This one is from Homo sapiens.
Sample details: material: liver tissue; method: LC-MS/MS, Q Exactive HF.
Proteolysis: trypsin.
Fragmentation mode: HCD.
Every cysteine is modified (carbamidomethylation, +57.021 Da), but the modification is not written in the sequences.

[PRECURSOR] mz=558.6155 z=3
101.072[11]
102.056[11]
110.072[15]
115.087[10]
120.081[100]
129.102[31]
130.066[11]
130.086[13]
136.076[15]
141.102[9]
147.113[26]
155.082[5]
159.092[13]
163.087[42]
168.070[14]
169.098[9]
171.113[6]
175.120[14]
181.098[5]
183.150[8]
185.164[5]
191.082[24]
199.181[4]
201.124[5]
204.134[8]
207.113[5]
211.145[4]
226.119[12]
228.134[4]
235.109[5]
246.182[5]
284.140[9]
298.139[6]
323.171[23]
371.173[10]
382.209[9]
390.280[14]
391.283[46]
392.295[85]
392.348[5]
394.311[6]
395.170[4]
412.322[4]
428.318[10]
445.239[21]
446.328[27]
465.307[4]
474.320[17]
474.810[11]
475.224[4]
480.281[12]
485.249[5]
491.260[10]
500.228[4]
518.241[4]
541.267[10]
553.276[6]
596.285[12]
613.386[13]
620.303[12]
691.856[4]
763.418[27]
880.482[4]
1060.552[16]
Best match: [Carbamyl]-FTPPQPAEPWSFVK (99%)
Elemental formula: C81H112N18O21 | Explained intensity: 47% | Bonds covered: 7 of 13 | From protein: Liver carboxylesterase 1 (CES1, P23141) | Residues: 65-78 | Species: Homo sapiens | Observed mass: 1672.825 Da | Stretches of unproven order: P3-Q5, P6-E8, P9-W10, S11-F12
Fragment annotation: 101.072 (imm(Q)) | 102.056 (imm(E)) | 120.081 (imm(F)) | 129.102 (y1-H2O) | 130.086 (y1-NH3) | 147.113 (y1) | 159.092 (imm(W)) | 163.087 (a1) | 191.082 (b1) | 246.182 (y2) | 298.139 (internal-PAE) | 323.171 (internal-PPQ) | 371.173 (b3-H2O) | 382.209 (y6++) | 480.281 (y4) | 491.260 (internal-PPQPA) | 518.241 (internal-PWSF) | 596.285 (b5-H2O) | 620.303 (internal-PPQPAE) | 691.856 (y12++) | 763.418 (y6) | 1060.552 (y9)